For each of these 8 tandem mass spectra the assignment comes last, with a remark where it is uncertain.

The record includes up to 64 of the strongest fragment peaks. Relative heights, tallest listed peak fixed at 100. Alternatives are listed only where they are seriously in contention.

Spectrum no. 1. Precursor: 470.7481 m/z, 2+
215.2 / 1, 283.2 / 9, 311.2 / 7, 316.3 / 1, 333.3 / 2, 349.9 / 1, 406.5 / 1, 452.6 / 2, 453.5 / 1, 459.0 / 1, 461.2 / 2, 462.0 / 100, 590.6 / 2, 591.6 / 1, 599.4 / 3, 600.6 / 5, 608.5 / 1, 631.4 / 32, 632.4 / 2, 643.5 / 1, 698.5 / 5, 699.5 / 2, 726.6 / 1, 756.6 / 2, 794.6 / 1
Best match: ELVEHWK (confidence 90%)
Theoretical neutral mass: 939.4814 Da
Share of listed intensity explained: 60%
Bond coverage: 3 of 6
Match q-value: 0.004
Precursor neutral mass: 939.482 Da
Stretches of unproven order: E1-L2, E4-H5, W6-K7
Peak annotations:
215.2 / 1 <n/a>, 283.2 / 9 <n/a>, 311.2 / 7 <n/a>, 316.3 / 1 <n/a>, 333.3 / 2 <y2>, 349.9 / 1 <n/a>, 406.5 / 1 <n/a>, 452.6 / 2 <n/a>, 453.5 / 1 <n/a>, 459.0 / 1 <n/a>, 461.2 / 2 <n/a>, 462.0 / 100 <precursor-H2O(2+)>, 590.6 / 2 <n/a>, 591.6 / 1 <n/a>, 599.4 / 3 <y4>, 600.6 / 5 <n/a>, 608.5 / 1 <b5>, 631.4 / 32 <n/a>, 632.4 / 2 <n/a>, 643.5 / 1 <n/a>, 698.5 / 5 <y5>, 699.5 / 2 <y5 isotope>, 726.6 / 1 <n/a>, 756.6 / 2 <n/a>, 794.6 / 1 <n/a>

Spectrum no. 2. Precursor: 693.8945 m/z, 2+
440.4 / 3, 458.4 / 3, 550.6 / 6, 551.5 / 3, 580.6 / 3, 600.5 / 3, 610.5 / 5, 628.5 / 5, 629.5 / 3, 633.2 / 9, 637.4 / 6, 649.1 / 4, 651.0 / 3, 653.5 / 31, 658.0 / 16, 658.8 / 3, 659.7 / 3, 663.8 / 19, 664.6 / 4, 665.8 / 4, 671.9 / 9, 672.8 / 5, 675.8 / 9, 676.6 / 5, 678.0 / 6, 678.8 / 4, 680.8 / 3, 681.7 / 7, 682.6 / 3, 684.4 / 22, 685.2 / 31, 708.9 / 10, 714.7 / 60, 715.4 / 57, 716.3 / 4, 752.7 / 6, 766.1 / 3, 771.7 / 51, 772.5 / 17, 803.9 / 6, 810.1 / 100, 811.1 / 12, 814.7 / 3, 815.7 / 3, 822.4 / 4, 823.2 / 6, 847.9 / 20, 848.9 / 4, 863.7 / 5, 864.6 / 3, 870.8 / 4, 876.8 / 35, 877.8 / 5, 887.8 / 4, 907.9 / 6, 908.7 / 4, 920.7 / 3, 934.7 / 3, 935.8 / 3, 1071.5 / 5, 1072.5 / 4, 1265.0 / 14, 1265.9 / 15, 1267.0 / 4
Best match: no peptide assigned
Precursor neutral mass: 1385.774 Da

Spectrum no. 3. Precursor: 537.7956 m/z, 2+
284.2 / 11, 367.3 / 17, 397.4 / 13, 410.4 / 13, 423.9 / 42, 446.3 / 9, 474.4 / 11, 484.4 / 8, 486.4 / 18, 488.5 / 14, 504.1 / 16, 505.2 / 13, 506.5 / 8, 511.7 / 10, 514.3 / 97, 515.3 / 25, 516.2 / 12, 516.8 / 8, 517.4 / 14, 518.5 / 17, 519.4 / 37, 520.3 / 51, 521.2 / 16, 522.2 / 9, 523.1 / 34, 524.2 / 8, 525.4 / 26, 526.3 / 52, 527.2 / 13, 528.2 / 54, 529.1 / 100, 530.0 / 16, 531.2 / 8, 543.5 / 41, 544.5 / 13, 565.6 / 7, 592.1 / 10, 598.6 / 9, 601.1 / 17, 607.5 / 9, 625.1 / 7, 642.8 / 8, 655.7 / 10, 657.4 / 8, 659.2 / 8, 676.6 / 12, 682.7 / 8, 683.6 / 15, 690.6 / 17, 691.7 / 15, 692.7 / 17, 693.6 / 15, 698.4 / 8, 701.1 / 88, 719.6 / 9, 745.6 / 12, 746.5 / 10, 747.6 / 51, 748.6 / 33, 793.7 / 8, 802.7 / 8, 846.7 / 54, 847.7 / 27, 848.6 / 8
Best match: EVVGFPGELK (confidence 90%)
Theoretical neutral mass: 1073.5757 Da
Share of listed intensity explained: 36%
Bond coverage: 5 of 9
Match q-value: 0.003
Precursor neutral mass: 1073.577 Da
Stretches of unproven order: E1-V2, G7-K10
Peak annotations:
284.2 / 11 <n/a>, 367.3 / 17 <b4-H2O>, 397.4 / 13 <n/a>, 410.4 / 13 <n/a>, 423.9 / 42 <y8(2+)>, 446.3 / 9 <y4>, 474.4 / 11 <n/a>, 484.4 / 8 <n/a>, 486.4 / 18 <n/a>, 488.5 / 14 <n/a>, 504.1 / 16 <n/a>, 505.2 / 13 <n/a>, 506.5 / 8 <n/a>, 511.7 / 10 <n/a>, 514.3 / 97 <b5-H2O>, 515.3 / 25 <b5-H2O isotope>, 516.2 / 12 <n/a>, 516.8 / 8 <n/a>, 517.4 / 14 <n/a>, 518.5 / 17 <n/a>, 519.4 / 37 <n/a>, 520.3 / 51 <n/a>, 521.2 / 16 <n/a>, 522.2 / 9 <n/a>, 523.1 / 34 <n/a>, 524.2 / 8 <n/a>, 525.4 / 26 <n/a>, 526.3 / 52 <n/a>, 527.2 / 13 <n/a>, 528.2 / 54 <n/a>, 529.1 / 100 <precursor-H2O(2+)>, 530.0 / 16 <n/a>, 531.2 / 8 <n/a>, 543.5 / 41 <y5>, 544.5 / 13 <y5 isotope>, 565.6 / 7 <n/a>, 592.1 / 10 <n/a>, 598.6 / 9 <n/a>, 601.1 / 17 <n/a>, 607.5 / 9 <n/a>, 625.1 / 7 <n/a>, 642.8 / 8 <n/a>, 655.7 / 10 <n/a>, 657.4 / 8 <n/a>, 659.2 / 8 <n/a>, 676.6 / 12 <n/a>, 682.7 / 8 <n/a>, 683.6 / 15 <n/a>, 690.6 / 17 <y6>, 691.7 / 15 <n/a>, 692.7 / 17 <n/a>, 693.6 / 15 <n/a>, 698.4 / 8 <n/a>, 701.1 / 88 <n/a>, 719.6 / 9 <n/a>, 745.6 / 12 <n/a>, 746.5 / 10 <n/a>, 747.6 / 51 <y7>, 748.6 / 33 <n/a>, 793.7 / 8 <n/a>, 802.7 / 8 <n/a>, 846.7 / 54 <y8>, 847.7 / 27 <y8 isotope>, 848.6 / 8 <n/a>

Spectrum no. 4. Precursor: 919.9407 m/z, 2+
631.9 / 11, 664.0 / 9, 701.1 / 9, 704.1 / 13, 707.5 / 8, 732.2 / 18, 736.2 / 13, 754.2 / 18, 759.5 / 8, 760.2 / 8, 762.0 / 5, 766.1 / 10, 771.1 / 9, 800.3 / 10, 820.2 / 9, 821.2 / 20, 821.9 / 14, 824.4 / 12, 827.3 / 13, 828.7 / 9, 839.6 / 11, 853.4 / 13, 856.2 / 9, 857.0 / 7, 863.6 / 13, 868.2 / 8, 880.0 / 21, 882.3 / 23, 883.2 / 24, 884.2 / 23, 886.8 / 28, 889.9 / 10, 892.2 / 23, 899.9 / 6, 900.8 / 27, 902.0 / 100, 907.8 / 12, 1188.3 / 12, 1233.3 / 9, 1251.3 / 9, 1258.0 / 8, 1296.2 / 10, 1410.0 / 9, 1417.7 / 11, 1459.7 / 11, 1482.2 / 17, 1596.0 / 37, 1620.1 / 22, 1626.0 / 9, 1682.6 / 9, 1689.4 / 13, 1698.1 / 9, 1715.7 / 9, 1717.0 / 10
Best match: no confident match
Precursor neutral mass: 1837.867 Da

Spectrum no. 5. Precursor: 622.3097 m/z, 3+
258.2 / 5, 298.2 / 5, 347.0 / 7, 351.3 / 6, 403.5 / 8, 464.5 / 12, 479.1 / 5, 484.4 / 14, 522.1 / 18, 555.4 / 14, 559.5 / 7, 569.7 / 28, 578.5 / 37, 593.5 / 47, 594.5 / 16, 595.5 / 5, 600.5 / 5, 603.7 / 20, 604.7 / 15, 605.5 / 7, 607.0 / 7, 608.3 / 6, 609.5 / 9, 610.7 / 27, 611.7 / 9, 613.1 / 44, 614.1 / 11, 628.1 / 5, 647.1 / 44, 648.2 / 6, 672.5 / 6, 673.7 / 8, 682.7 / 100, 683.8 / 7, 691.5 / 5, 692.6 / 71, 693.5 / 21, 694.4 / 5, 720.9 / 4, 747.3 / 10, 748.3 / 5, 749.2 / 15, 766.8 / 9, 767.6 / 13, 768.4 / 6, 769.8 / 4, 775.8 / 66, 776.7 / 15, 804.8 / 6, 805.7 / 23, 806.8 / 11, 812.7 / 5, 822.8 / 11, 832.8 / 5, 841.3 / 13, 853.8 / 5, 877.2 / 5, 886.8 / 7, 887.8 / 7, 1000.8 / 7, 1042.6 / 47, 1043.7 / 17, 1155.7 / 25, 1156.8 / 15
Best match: EWGEASRDELVELFGK (confidence 95%)
Theoretical neutral mass: 1863.9003 Da
Share of listed intensity explained: 68%
Bond coverage: 10 of 15
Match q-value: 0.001
Species: Selaginella moellendorffii
Precursor neutral mass: 1863.907 Da
Stretches of unproven order: E1-W2, R7-E9, F14-K16
Peak annotations:
258.2 / 5 <n/a>, 298.2 / 5 <b2-H2O>, 347.0 / 7 <y6(2+)>, 351.3 / 6 <y3>, 403.5 / 8 <y7(2+)>, 464.5 / 12 <y4>, 479.1 / 5 <n/a>, 484.4 / 14 <b4-H2O>, 522.1 / 18 <b9-H2O(2+)>, 555.4 / 14 <b5-H2O>, 559.5 / 7 <n/a>, 569.7 / 28 <n/a>, 578.5 / 37 <b10-H2O(2+)>, 593.5 / 47 <y5>, 594.5 / 16 <y5 isotope>, 595.5 / 5 <n/a>, 600.5 / 5 <n/a>, 603.7 / 20 <y10(2+)>, 604.7 / 15 <n/a>, 605.5 / 7 <n/a>, 607.0 / 7 <n/a>, 608.3 / 6 <n/a>, 609.5 / 9 <n/a>, 610.7 / 27 <n/a>, 611.7 / 9 <n/a>, 613.1 / 44 <n/a>, 614.1 / 11 <n/a>, 628.1 / 5 <n/a>, 647.1 / 44 <y11(2+)>, 648.2 / 6 <n/a>, 672.5 / 6 <n/a>, 673.7 / 8 <y12-H2O(2+)>, 682.7 / 100 <y12(2+)>, 683.8 / 7 <n/a>, 691.5 / 5 <n/a>, 692.6 / 71 <y6>, 693.5 / 21 <y6 isotope>, 694.4 / 5 <n/a>, 720.9 / 4 <n/a>, 747.3 / 10 <y13(2+)>, 748.3 / 5 <n/a>, 749.2 / 15 <b13-H2O(2+)>, 766.8 / 9 <y14-H2O(2+)>, 767.6 / 13 <n/a>, 768.4 / 6 <n/a>, 769.8 / 4 <n/a>, 775.8 / 66 <y14(2+)>, 776.7 / 15 <n/a>, 804.8 / 6 <n/a>, 805.7 / 23 <y7>, 806.8 / 11 <y7 isotope>, 812.7 / 5 <n/a>, 822.8 / 11 <b14-H2O(2+)>, 832.8 / 5 <n/a>, 841.3 / 13 <n/a>, 853.8 / 5 <n/a>, 877.2 / 5 <n/a>, 886.8 / 7 <n/a>, 887.8 / 7 <n/a>, 1000.8 / 7 <n/a>, 1042.6 / 47 <b9-H2O>, 1043.7 / 17 <b9-H2O isotope>, 1155.7 / 25 <b10-H2O>, 1156.8 / 15 <b10-H2O isotope>

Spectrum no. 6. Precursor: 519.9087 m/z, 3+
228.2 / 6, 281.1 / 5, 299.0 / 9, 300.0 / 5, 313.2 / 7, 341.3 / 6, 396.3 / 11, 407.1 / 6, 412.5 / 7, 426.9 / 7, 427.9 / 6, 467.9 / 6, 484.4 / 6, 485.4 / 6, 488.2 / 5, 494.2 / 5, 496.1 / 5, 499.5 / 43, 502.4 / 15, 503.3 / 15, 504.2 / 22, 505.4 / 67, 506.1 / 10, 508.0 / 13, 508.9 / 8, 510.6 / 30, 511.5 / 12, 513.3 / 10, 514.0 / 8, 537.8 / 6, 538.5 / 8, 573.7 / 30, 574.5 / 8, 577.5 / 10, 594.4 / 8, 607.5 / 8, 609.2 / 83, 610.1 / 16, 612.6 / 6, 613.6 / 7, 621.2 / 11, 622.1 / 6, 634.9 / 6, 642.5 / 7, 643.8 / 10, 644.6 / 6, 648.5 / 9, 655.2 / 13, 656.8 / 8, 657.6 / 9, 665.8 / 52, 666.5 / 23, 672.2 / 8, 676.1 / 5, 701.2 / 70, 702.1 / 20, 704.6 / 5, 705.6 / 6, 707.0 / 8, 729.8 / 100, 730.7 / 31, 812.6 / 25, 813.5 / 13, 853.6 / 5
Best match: unidentified
Precursor neutral mass: 1556.704 Da

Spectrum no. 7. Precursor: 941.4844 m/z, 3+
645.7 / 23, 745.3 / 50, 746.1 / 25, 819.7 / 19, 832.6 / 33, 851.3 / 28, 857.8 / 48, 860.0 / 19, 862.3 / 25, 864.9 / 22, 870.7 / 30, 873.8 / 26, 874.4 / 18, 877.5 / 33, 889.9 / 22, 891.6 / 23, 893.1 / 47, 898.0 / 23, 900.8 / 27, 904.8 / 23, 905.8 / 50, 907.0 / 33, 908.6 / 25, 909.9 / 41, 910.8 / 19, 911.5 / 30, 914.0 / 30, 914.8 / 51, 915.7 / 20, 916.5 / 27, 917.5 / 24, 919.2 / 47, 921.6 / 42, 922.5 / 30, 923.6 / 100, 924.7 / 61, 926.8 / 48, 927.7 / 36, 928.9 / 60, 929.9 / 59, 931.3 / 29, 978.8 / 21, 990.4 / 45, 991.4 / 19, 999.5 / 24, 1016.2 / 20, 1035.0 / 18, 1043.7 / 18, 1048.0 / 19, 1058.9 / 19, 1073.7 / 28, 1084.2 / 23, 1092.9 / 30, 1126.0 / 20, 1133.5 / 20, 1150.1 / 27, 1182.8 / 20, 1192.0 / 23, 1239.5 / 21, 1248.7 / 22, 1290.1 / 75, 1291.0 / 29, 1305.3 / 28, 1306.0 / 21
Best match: unidentified
Precursor neutral mass: 2821.431 Da

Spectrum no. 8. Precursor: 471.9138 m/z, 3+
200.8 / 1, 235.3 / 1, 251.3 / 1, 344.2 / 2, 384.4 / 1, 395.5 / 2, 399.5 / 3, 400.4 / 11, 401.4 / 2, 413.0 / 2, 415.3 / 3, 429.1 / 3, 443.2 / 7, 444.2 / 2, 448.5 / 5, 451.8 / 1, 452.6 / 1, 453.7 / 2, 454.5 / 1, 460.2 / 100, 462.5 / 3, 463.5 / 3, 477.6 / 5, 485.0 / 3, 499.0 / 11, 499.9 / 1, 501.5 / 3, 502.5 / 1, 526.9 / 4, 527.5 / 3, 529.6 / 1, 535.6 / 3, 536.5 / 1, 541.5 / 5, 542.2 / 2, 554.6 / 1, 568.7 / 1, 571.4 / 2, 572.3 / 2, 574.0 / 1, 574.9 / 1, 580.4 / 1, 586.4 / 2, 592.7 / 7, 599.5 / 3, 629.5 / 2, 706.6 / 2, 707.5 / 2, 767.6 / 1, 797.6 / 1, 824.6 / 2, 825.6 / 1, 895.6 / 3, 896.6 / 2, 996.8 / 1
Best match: ETMVRPAGATPQR (confidence 98%)
Theoretical neutral mass: 1412.7194 Da
Share of listed intensity explained: 30%
Bond coverage: 8 of 12
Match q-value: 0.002
Species: Selaginella moellendorffii
Precursor neutral mass: 1412.720 Da
Stretches of unproven order: P6-A7, G8-A9, P11-R13
Peak annotations:
200.8 / 1 <n/a>, 235.3 / 1 <n/a>, 251.3 / 1 <n/a>, 344.2 / 2 <n/a>, 384.4 / 1 <n/a>, 395.5 / 2 <n/a>, 399.5 / 3 <y8(2+)>, 400.4 / 11 <y3>, 401.4 / 2 <y3 isotope>, 413.0 / 2 <n/a>, 415.3 / 3 <n/a>, 429.1 / 3 <y12(3+)>, 443.2 / 7 <b4-H2O>, 444.2 / 2 <b4-H2O isotope>, 448.5 / 5 <b9-H2O(2+)>, 451.8 / 1 <n/a>, 452.6 / 1 <n/a>, 453.7 / 2 <n/a>, 454.5 / 1 <n/a>, 460.2 / 100 <n/a>, 462.5 / 3 <n/a>, 463.5 / 3 <n/a>, 477.6 / 5 <y9(2+)>, 485.0 / 3 <n/a>, 499.0 / 11 <b10-H2O(2+)>, 499.9 / 1 <n/a>, 501.5 / 3 <y4>, 502.5 / 1 <n/a>, 526.9 / 4 <y10(2+)>, 527.5 / 3 <n/a>, 529.6 / 1 <n/a>, 535.6 / 3 <n/a>, 536.5 / 1 <n/a>, 541.5 / 5 <n/a>, 542.2 / 2 <n/a>, 554.6 / 1 <n/a>, 568.7 / 1 <n/a>, 571.4 / 2 <n/a>, 572.3 / 2 <n/a>, 574.0 / 1 <n/a>, 574.9 / 1 <n/a>, 580.4 / 1 <n/a>, 586.4 / 2 <n/a>, 592.7 / 7 <y11(2+)>, 599.5 / 3 <b5-H2O>, 629.5 / 2 <y6>, 706.6 / 2 <n/a>, 707.5 / 2 <n/a>, 767.6 / 1 <n/a>, 797.6 / 1 <n/a>, 824.6 / 2 <n/a>, 825.6 / 1 <n/a>, 895.6 / 3 <b9-H2O>, 896.6 / 2 <b9-H2O isotope>, 996.8 / 1 <n/a>

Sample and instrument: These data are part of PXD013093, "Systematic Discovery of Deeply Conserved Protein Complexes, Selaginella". Sample species: Selaginella moellendorffii. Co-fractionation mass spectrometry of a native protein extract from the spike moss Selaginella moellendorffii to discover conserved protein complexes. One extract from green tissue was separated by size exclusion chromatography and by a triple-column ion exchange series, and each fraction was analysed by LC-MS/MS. Protease used: trypsin. Instrument of acquisition: Orbitrap Fusion Lumos. Fragment m/z values are accurate only to about 0.5.